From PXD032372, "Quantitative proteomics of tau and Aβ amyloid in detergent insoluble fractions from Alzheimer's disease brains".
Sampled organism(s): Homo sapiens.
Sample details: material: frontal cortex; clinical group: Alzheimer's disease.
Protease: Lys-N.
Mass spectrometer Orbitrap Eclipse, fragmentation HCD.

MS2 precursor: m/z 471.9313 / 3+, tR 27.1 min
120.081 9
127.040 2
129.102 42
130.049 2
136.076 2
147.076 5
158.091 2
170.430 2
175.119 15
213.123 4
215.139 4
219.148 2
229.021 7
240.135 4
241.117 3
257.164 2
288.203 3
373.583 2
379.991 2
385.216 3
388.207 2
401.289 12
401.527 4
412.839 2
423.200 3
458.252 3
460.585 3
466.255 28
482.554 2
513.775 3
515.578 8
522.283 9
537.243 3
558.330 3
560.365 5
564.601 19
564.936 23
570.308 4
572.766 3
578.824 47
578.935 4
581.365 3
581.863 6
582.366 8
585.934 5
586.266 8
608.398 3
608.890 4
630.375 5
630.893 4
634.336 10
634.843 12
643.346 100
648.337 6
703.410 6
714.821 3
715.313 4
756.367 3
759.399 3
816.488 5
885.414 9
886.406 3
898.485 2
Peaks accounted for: 158.091 y1-NH3, 175.119 y1, 240.135 b2-H2O, 241.117 b2-NH3, 288.203 y2, 401.289 y3, 458.252 y7^2, 466.255 prec-NH3^3, 513.775 y8-NH3^2, 522.283 y8^2, 570.308 y9-NH3^2, 578.824 y9^2, 634.336 y10-H2O^2, 634.843 y10-H2O^2 M+1, 643.346 y10^2, 759.399 y6
Potential peptides:
1) KELQRENDLLR [secure, 99%]
Modified residues: none
Calculated monoisotopic mass: 1412.7736 Da
Bonds covered: 8 of 10
Source protein: ERC protein 2 (ERC2, O15083)
Residues: 155-165
Measured neutral mass: 1412.772 Da